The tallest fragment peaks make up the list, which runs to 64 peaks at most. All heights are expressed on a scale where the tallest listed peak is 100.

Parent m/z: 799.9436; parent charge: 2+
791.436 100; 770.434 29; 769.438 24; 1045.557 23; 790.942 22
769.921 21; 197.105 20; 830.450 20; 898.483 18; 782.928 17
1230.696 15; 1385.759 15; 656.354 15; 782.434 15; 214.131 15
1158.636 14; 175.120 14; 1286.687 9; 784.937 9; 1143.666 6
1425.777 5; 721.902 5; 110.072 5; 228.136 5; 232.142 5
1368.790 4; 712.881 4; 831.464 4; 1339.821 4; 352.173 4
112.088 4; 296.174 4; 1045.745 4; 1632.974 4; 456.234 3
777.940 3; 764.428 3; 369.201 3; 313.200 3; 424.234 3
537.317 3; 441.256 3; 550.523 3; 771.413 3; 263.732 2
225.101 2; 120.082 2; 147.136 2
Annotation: 175.12 [y1+] | 232.14 [y2+] | 369.20 [y3+] | 456.23 [y4+] | 656.35 [y6+] | 769.44 [y7+] | 898.48 [y8+] | 1045.56 [y9+] | 1158.64 [y10+] | 1286.69 [y11+] | 1385.76 [y12+] | 214.13 [b2+] | 313.20 [b3+] | 441.26 [b4+] | 830.45 [b7+] | 1143.67 [b10+] | 1230.70 [b11+] | 712.88 [b13++] | 352.17 [y3-NH3+] | 197.11 [b2-NH3+] | 296.17 [b3-NH3+] | 424.23 [b4-NH3+] | 537.32 [b5-NH3+] | 790.94 [precursor-H2O++] | 791.44 [precursor-NH3++] | 225.10 [int. SH] | 228.14 [int. VQ] | 110.07 [Imm-H] | 112.09 [Imm-R-NH3] | 120.08 [Imm-F]
Matches:
  GRVQLFEISLSHGR (prob. 99%)
Modified residues: none
Chemical formula: C70H115N23O20
Calculated mass: 1597.8689 Da
From protein: Arrestin domain-containing protein 1 (ARRDC1, Q8N5I2)
Organism: Homo sapiens
Residues the ladder does not order: G1-R2, S9-L10

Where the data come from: Organism: Homo sapiens. Digestion enzyme: trypsin. Fragmentation | HCD.